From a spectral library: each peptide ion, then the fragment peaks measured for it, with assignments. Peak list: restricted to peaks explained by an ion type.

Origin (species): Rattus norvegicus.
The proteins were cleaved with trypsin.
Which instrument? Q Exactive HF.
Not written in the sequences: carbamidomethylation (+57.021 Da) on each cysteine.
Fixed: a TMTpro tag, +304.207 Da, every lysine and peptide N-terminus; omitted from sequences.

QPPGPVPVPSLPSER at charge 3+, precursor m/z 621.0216
167.08/4%[internal-PS-H2O]  169.13/41%[internal-PV-CO]  175.12/8%[y1]  185.09/6%[internal-PS]  197.13/7%[internal-PV]
252.13/8%[internal-PPG]  305.21/6%[whole tag]  405.28/7%[a1]  433.27/82%[b1]  448.26/17%[internal-PPGPV]
471.22/10%[y4-NH3]  488.25/18%[y4]  530.33/14%[b2]  601.33/6%[y5]  627.38/3%[b3]
667.37/3%[b4-NH3]  684.40/63%[b4]  688.36/13%[y6]  768.39/5%[y7-NH3]  781.45/6%[b5]
785.42/100%[y7]  852.53/7%[a6]  880.52/15%[b6]  884.48/5%[y8]  981.54/93%[y9]
Match confidence: firm, 99%

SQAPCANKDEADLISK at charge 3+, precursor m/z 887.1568
305.21/20%[whole tag]  392.25/15%[b1]  451.32/20%[y1]  520.31/20%[b2]  538.35/33%[y2]
563.35/10%[a3]  591.34/36%[b3]  651.44/13%[y3]  764.52/22%[y4]  879.55/9%[y5]
919.46/7%[b6]  950.58/8%[y6]  1079.63/11%[y7]  1194.65/7%[y8]  1465.81/7%[b8]
1580.83/16%[b9]  1895.94/32%[b12]  2009.02/16%[b13]  2069.12/19%[y13]  2659.46/100%[parent]
Match confidence: firm, 99%

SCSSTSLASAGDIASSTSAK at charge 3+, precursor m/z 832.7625
305.21/32%[whole tag]  451.32/61%[y1]  522.36/43%[y2]  609.39/50%[y3]  710.44/36%[y4]
797.47/32%[y5]  884.50/50%[y6]  896.41/78%[b6-H2O]  914.42/47%[b6]  920.48/27%[y17-H2O++]
955.54/45%[y7]  1009.50/62%[b7-H2O]  1027.50/59%[b7]  1098.54/100%[b8]  1185.57/38%[b9]
1428.66/33%[b12]
Match confidence: firm, 99%